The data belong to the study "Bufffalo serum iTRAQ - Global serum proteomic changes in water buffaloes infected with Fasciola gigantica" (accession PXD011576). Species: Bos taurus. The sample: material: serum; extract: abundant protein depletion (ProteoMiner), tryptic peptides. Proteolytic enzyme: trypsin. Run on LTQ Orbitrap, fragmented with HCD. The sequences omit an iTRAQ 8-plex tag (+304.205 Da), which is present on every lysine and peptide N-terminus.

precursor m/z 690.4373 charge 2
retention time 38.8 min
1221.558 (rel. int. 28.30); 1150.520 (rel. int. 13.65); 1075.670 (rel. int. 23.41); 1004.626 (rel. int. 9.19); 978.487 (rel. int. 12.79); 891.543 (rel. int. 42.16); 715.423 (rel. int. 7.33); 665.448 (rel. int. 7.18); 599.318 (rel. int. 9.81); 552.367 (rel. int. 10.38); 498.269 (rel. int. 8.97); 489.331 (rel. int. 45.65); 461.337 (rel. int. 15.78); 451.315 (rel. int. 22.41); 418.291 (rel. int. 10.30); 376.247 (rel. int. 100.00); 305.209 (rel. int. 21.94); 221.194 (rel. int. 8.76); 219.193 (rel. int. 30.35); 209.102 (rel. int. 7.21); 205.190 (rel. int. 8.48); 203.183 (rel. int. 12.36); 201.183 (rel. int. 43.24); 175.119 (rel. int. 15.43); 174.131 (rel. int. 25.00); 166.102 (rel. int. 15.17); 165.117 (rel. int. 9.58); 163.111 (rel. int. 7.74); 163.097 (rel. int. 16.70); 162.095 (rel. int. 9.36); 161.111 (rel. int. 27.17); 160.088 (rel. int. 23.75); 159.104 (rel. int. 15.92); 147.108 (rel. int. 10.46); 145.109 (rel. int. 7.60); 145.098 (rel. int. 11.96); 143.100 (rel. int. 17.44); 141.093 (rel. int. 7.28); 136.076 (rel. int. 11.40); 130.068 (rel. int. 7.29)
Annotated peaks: {"451.315": "y1", "552.367": "y2", "665.448": "y3", "891.543": "y5", "1004.626": "y6", "376.247": "b1", "489.331": "b2", "715.423": "b4", "461.337": "a2", "305.209": "cleaved tag"}
Shortlist:
1) ALPELTK	50%
2) AIPELTK	50%
The I/L forms fit the peaks equally well.